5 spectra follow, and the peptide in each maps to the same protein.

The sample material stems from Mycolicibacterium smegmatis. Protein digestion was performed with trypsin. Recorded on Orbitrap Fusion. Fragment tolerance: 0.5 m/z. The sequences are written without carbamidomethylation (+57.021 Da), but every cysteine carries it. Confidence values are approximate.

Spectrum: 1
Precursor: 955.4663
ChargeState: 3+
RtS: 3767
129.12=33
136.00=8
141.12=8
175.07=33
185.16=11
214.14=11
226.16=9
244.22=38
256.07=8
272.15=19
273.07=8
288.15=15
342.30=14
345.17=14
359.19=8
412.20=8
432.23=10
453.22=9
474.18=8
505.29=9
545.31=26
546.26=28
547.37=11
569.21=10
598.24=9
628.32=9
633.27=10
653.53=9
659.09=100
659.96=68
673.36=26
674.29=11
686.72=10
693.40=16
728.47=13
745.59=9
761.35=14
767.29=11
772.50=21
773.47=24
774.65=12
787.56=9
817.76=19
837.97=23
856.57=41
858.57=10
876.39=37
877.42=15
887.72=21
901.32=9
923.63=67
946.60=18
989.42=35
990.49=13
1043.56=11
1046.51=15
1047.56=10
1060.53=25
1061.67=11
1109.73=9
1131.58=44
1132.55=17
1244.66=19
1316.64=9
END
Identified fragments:
| m/z | ion |
|---|---|
| 1131.58 | y12 |
| 244.22 | y2 |
| 876.39 | y9 |
| 989.42 | y10 |
| 129.12 | y1-H2O |
| 546.26 | y6 |
| 1060.53 | y11 |
| 1244.66 | y13 |
| 817.76 | y17 2+ |
| 1132.55 | y12 13C |
| 877.42 | y9 13C |
| 342.30 | b3 |
| 345.17 | y3 |
| 761.35 | y8 |
| 990.49 | y10 13C |
| 728.47 | b14-H2O 2+ |
| 1061.67 | y11 13C |
| 547.37 | y6 13C |
| 214.14 | b2 |
| 767.29 | b7-NH3 |
| 858.57 | b16-H2O 2+ |
| 633.27 | y7 |
| 432.23 | y4 |
| 226.16 | y2-H2O |
| 453.22 | b4-NH3 |
| 598.24 | b5 |
Rank 1: VNQQQADKMTSGQGFIAALDQSGGSTPK
Probability correct: 99%
Close rivals: -

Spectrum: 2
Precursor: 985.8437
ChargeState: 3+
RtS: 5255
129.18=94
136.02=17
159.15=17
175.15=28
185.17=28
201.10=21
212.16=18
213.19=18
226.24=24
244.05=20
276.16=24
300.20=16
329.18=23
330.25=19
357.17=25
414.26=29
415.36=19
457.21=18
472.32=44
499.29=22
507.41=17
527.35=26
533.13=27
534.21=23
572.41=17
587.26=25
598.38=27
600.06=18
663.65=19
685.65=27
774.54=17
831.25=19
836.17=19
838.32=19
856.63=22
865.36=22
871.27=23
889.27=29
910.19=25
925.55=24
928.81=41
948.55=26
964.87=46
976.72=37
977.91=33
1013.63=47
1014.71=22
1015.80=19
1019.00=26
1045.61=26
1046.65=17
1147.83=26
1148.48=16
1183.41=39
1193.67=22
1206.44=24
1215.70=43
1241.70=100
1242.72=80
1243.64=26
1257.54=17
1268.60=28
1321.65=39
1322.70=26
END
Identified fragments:
| m/z | ion |
|---|---|
| 1241.70 | y11 |
| 1013.63 | y9 |
| 472.32 | y4 |
| 928.81 | y16 2+ |
| 414.26 | b4 |
| 175.15 | y1 |
| 598.38 | b6 |
| 685.65 | y12 2+ |
| 948.55 | y17-H2O 2+ or y26 3+ |
| 527.35 | b5 |
| 357.17 | b3 |
| 587.26 | y5 |
| 329.18 | a3 |
| 1014.71 | y9 13C |
| 201.10 | a2 |
| 600.06 | b12 2+ |
| 507.41 | y9 2+ |
Rank 1: IDKGLAEEADGVQLM[+15.9949]KPMPTLDDLLAR
Probability correct: 90%
Close rivals: IDKGLAEEADGVQLMKPM[+15.9949]PTLDDLLAR (prob. 10%)

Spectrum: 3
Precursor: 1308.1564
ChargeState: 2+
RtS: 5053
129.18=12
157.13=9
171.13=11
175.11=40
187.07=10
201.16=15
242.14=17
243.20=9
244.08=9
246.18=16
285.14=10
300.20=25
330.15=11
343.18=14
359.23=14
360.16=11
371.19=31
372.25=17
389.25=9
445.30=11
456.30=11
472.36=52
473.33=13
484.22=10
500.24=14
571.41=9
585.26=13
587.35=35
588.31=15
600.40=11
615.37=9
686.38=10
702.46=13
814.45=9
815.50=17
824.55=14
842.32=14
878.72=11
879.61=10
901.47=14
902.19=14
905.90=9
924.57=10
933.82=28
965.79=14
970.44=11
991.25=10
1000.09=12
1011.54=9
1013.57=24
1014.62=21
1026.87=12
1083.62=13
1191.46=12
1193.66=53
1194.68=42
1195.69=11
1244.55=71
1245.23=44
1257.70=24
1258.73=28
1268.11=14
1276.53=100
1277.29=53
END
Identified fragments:
| m/z | ion |
|---|---|
| 472.36 | y4 |
| 175.11 | y1 |
| 587.35 | y5 |
| 371.19 | b4 |
| 1257.70 | y11 |
| 1013.57 | y9 |
| 242.14 | b3 |
| 815.50 | y7 |
| 246.18 | y2 |
| 588.31 | y5 13C |
| 500.24 | b5 |
| 965.79 | y17 2+ |
| 842.32 | b9 |
| 343.18 | a4 |
| 359.23 | y3 |
| 1083.62 | b11 |
| 702.46 | y6 |
| 473.33 | y4 13C |
| 171.13 | b2 |
| 970.44 | b10 |
| 686.38 | b7 |
| 814.45 | a9 or y14-H2O 2+ |
| 571.41 | b6 |
| 157.13 | y1-H2O |
Rank 1: GLAEEADGVQLM[+15.9949]KPM[+15.9949]PTLDDLLAR
Probability correct: 99%
Close rivals: -

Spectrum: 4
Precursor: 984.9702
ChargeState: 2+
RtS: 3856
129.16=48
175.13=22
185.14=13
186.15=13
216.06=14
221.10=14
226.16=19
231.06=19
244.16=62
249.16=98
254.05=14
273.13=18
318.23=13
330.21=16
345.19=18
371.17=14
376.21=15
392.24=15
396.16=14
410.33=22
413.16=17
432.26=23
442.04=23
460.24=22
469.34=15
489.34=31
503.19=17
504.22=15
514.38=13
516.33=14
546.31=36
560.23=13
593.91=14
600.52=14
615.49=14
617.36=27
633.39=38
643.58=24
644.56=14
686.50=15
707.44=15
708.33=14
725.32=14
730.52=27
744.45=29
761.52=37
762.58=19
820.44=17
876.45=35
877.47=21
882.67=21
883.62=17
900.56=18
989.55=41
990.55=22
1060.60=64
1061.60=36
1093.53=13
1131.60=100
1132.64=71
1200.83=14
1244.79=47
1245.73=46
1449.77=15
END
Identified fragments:
| m/z | ion |
|---|---|
| 1131.60 | y12 |
| 249.16 | b2 |
| 1132.64 | y12 13C |
| 1060.60 | y11 |
| 244.16 | y2 |
| 129.16 | y1-H2O |
| 1244.79 | y13 |
| 1245.73 | y13 13C |
| 989.55 | y10 |
| 633.39 | y7 |
| 761.52 | y8 |
| 1061.60 | y11 13C |
| 546.31 | y6 |
| 876.45 | y9 |
| 489.34 | y5 |
| 744.45 | y8-NH3 |
| 432.26 | y4 |
| 990.55 | y10 13C |
| 877.47 | y9 13C |
| 231.06 | b2-H2O |
| 762.58 | y8 13C |
| 226.16 | y2-H2O |
| 345.19 | y3 |
| 820.44 | b8-H2O |
| 503.19 | b5-H2O |
| 707.44 | b7-H2O |
| 376.21 | b4-NH3 |
| 725.32 | b7 |
| 221.10 | a2 |
| 1093.53 | b11 |
| 318.23 | b3-H2O |
| 560.23 | b6-H2O |
Rank 1: M[+15.9949]TSGQGFIAALDQSGGSTPK
Probability correct: 99%
Close rivals: -

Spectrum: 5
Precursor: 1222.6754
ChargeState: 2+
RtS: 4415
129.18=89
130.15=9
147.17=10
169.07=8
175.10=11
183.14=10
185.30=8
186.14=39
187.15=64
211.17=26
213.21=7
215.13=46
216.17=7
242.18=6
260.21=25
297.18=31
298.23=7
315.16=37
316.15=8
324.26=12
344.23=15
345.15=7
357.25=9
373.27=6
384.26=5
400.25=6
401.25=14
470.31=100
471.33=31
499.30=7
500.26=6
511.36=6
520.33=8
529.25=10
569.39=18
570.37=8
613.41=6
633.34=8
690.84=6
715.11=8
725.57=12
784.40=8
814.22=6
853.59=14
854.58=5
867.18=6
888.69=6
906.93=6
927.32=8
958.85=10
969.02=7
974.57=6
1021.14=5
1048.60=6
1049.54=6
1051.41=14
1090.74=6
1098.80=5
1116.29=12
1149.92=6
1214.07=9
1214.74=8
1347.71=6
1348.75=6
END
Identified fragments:
| m/z | ion |
|---|---|
| 470.31 | y4 |
| 129.18 | y1-H2O |
| 187.15 | a2 |
| 215.13 | b2 |
| 471.33 | y4 13C |
| 260.21 | y2 |
| 569.39 | y5 |
| 344.23 | b3 |
| 853.59 | y8 |
| 1051.41 | y19 2+ |
| 401.25 | b4 |
| 725.57 | y7 |
| 958.85 | y17 2+ |
| 529.25 | b5 |
| 147.17 | y1 |
| 633.34 | y11-H2O 2+ |
| 570.37 | y5 13C |
| 784.40 | b8 |
| 242.18 | y2-H2O |
| 1048.60 | b10 |
| 1347.71 | b12 |
| 1348.75 | b12 13C |
| 511.36 | b5-H2O |
| 854.58 | y8 13C |
Rank 1: TIEGKPSATYLWEDKGVVPLLK
Probability correct: 99%
Close rivals: -

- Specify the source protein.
  Fructose-bisphosphate aldolase class 1 (MSMEG_3507, A0QY23).

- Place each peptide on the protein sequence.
  VNQQQADKMTSGQGFIAALDQSGGSTPK (2-29), MTSGQGFIAALDQSGGSTPK (10-29), TIEGKPSATYLWEDKGVVPLLK (82-103), IDKGLAEEADGVQLMKPMPTLDDLLAR (104-130), GLAEEADGVQLMKPMPTLDDLLAR (107-130).

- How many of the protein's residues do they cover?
  Residue count: 77 covered of 297 total (26%).